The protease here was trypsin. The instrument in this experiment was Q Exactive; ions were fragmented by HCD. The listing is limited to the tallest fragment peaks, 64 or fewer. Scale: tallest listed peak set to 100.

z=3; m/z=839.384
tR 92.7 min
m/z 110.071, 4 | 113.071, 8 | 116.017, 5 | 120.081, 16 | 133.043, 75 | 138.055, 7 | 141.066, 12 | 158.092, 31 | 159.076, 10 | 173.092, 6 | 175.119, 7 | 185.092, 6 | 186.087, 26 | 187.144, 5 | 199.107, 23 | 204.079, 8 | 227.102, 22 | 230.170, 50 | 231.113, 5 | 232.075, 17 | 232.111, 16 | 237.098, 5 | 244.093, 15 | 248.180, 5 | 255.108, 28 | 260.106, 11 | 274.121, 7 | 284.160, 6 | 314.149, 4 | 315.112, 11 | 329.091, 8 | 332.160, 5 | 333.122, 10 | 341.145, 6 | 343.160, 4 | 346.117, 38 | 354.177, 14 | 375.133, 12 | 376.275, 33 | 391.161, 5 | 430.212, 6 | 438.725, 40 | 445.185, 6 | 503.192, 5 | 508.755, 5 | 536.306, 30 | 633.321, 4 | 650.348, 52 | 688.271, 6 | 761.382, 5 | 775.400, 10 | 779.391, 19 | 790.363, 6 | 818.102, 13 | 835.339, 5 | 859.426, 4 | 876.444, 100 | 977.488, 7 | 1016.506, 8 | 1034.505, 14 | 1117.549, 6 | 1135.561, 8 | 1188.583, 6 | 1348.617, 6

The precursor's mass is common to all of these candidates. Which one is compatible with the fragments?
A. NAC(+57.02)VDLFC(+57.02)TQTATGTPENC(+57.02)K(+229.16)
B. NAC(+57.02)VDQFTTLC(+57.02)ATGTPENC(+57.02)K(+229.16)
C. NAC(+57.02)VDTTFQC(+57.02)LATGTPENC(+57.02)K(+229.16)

Choose B, NAC(+57.02)VDQFTTLC(+57.02)ATGTPENC(+57.02)K(+229.16). Matching b and y ions: 12 for A, 14 for B and 12 for C.

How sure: confident, 99%
Peaks accounted for:
ion	m/z
y1 +K(+229.16)	376.275
y2 +C(+57.02)	536.306
y3 +N	650.348
y4 +E	779.391
y5 +P	876.444
y5(2+)	438.725
y6 +T	977.488
y7 +G	1034.505
y8 +T	1135.561
b2 +NA	186.087
b3 +C(+57.02)	346.117
b4 +V	445.185
b6 +DQ	688.271
b7 +F	835.339
y3-NH3	633.321
y4-H2O	761.382
y5-NH3(2+)	430.212
y7-H2O	1016.506
y7-H2O(2+)	508.755
y8-H2O	1117.549
y9-H2O	1188.583
y10-H2O	1348.617
b3-NH3	329.091
a2	158.092
internal TG-H2O	141.066
internal TG	159.076
internal AT	173.092
internal TP	199.107
internal AC(+57.02)-CO	204.079
internal PE	227.102
internal AC(+57.02)	232.075
internal C(+57.02)V-CO	232.111
internal DQ	244.093
internal C(+57.02)V	260.106
internal LC(+57.02)	274.121
internal C(+57.02)AT-H2O	315.112
internal C(+57.02)AT	333.122
internal PEN	341.145
internal VDQ	343.160
internal C(+57.02)VD	375.133
internal DQF	391.161
internal C(+57.02)VDQ	503.192
immonium F	120.081
immonium C(cam)	133.043
intact tag	230.170